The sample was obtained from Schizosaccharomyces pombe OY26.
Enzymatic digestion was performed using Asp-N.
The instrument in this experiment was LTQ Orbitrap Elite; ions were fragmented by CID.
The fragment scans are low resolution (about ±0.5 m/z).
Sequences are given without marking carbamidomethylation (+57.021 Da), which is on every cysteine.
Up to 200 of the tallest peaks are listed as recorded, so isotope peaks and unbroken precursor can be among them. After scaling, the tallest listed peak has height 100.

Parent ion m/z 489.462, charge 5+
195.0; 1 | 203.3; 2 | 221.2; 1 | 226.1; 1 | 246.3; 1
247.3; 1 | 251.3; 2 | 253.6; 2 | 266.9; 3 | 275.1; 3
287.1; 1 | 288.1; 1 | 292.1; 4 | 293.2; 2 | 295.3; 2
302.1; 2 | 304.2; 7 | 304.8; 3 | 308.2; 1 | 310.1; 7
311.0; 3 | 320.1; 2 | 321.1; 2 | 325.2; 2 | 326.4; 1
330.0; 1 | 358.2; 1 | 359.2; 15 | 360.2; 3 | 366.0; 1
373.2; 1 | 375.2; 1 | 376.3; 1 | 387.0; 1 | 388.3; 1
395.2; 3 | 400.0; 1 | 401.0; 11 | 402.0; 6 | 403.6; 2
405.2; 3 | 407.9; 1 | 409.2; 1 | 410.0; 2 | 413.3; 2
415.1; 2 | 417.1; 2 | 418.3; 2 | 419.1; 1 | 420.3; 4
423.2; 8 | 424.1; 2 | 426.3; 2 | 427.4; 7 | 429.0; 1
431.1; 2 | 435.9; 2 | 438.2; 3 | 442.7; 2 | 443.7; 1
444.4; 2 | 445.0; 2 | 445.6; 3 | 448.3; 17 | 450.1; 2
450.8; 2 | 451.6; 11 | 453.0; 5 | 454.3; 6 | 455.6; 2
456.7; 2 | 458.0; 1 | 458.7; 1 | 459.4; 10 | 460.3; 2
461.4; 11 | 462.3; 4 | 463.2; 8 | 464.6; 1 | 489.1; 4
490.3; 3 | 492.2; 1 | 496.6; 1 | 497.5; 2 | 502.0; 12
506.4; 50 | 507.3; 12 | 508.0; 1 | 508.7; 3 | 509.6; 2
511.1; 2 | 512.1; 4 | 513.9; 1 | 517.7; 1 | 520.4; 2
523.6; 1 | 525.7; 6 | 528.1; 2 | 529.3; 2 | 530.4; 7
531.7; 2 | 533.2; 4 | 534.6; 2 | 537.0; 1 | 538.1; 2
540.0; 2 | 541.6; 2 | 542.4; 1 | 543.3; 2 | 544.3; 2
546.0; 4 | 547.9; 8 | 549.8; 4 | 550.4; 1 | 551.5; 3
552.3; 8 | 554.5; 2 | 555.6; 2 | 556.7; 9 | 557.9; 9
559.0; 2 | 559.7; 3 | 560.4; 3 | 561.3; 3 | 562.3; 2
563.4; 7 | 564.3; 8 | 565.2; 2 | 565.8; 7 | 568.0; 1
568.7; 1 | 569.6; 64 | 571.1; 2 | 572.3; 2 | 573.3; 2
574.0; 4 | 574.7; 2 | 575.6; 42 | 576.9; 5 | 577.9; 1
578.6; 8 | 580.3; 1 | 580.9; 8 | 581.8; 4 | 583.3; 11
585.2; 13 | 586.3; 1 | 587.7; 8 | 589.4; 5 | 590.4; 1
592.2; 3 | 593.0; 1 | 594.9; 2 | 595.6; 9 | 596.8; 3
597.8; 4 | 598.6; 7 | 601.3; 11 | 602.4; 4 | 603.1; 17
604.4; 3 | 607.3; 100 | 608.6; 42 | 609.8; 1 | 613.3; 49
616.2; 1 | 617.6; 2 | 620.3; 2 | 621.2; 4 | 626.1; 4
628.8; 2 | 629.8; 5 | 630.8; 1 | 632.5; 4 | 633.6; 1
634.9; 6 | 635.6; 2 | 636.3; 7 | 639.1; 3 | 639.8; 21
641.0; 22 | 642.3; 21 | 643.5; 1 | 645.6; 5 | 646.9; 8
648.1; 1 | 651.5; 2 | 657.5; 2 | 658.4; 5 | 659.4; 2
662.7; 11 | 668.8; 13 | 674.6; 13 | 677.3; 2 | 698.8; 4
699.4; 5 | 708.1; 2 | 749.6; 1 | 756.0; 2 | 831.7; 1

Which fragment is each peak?
ion	m/z
y3 +RLA	359.2
y4 +F	506.4
y5 +T	607.3
y15+++	608.6
y16+++ +T	642.3
y17+++ +P	674.6
b3 +DGH	310.1
b4 +I	423.2
b11++	641.0
b15+++	575.6
b16+++ +L	613.3
b17+++ or y11-H2O++	646.9
y3 M+1	360.2
b4 M+1	424.1
y4 M+1	507.3

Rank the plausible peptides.
DGHIPTENLRFRSEALTFRLA
Posterior probability: 99%

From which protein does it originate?
Translation initiation factor rli1 (rli1, O60102), residues 317 to 337.